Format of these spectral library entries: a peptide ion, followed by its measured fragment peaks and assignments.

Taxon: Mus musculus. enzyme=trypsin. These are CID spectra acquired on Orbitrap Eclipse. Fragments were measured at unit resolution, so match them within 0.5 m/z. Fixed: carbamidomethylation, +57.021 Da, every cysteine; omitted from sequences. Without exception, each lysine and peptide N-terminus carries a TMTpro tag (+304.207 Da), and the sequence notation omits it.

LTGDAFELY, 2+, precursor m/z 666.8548
276.94   17, 295.14   70 y2+, 390.42   10
418.27   16 b1+, 424.18   22 y3+, 455.16   73
510.68   25, 519.33   46 b2+, 519.83   542
556.97   10, 567.13   17, 576.31   999 b3+
577.02   89, 577.61   24, 594.12   11
643.64   14, 657.85   13, 762.45   57 b5+
909.55   86 b6+, 1038.54   401 b7+, 1039.22   17
1039.63   14, 1151.68   29 b8+
Estimated confidence: high, 99%

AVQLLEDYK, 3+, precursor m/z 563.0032
257.98   20, 358.72   116 b4++, 359.46   47
388.42   32, 415.54   599 b5++, 419.32   30
420.49   29, 421.27   30, 429.78   79 y4++
430.51   33, 445.61   57, 446.11   35
450.33   86, 451.36   999 y1+, 452.31   102 y1+ iso1
452.88   35, 461.09   44, 474.49   19
480.01   308 b6++, 480.71   28, 506.22   25
506.82   128, 517.82   272, 527.47   241
535.92   22, 537.25   156 b7++, 537.99   180
546.49   29, 549.40   63, 551.21   42
554.07   26, 592.38   116, 603.35   60 b3+
604.72   23, 614.46   179 y2+, 615.41   64 y2+ iso1
619.21   592 b8++, 620.03   318, 635.27   23
636.08   46, 677.65   59, 715.81   39
716.48   105 b4+, 717.35   64 b4+ iso1, 729.33   144 y3+
730.13   27, 730.63   44, 791.42   25
798.52   22, 829.57   65 b5+, 830.59   37 b5+ iso1
840.35   34, 852.64   22, 858.48   120 y4+
859.57   42 y4+ iso1, 867.32   21, 890.38   130
891.54   47, 921.34   61, 1012.53   28
1074.62   62, 1124.20   25, 1124.65   24
1125.49   35
Estimated confidence: high, 99%